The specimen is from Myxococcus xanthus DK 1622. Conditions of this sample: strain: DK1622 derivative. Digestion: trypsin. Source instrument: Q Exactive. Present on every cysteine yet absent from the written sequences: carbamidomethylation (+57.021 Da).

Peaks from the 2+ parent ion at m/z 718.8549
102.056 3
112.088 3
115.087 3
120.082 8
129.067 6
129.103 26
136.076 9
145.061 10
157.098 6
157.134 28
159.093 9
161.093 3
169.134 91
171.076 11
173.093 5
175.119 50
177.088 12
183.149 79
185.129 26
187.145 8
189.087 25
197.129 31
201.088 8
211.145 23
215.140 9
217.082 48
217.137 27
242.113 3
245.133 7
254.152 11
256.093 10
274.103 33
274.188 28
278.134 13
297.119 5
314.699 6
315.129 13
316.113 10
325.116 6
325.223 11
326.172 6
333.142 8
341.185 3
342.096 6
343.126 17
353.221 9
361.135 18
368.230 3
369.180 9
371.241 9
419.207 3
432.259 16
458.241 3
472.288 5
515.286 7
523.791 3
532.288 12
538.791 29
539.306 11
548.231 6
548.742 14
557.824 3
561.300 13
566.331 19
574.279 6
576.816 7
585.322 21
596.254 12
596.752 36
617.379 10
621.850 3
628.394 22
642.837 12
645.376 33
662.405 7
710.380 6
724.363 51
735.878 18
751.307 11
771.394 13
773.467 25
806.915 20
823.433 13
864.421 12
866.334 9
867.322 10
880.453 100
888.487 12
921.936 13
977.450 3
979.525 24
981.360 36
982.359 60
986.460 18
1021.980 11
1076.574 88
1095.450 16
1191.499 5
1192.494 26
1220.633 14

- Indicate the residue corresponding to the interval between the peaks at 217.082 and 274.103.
  Between the peaks lies a gap of 57.021, matching glycine (G), for which the residue mass is 57.021.

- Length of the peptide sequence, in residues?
  14 residues.

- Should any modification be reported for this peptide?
  None to report.

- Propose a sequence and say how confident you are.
  TDGSPVGVYESAVR
Posterior probability: 0.99

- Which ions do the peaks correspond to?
  102.056 -> immonium E, 112.088 -> immonium R-NH3, 136.076 -> immonium Y, 175.119 -> y1, 189.087 -> a2, 217.082 -> b2, 242.113 -> int(GSP), 254.152 -> int(PVG), 256.093 -> b3-H2O, 274.103 -> b3, 274.188 -> y2, 333.142 -> a4, 341.185 -> int(GSPV), 343.126 -> b4-H2O, 353.221 -> int(PVGV), 361.135 -> b4, 432.259 -> y4, 538.791 -> y10(2+), 561.300 -> y5, 724.363 -> y6, 823.433 -> y7, 880.453 -> y8, 979.525 -> y9, 1076.574 -> y10, 1220.633 -> y12

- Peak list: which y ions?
  y1, y2, y4, y5, y6, y7, y8, y9, y10 and y12.

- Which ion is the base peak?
  m/z 880.453 is assigned as y8, that is, the last 8 residues (GVYESAVR), charge 1+.

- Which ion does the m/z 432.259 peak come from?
  The m/z 432.259 peak is y4, meaning the last 4 residues (SAVR), charge 1+.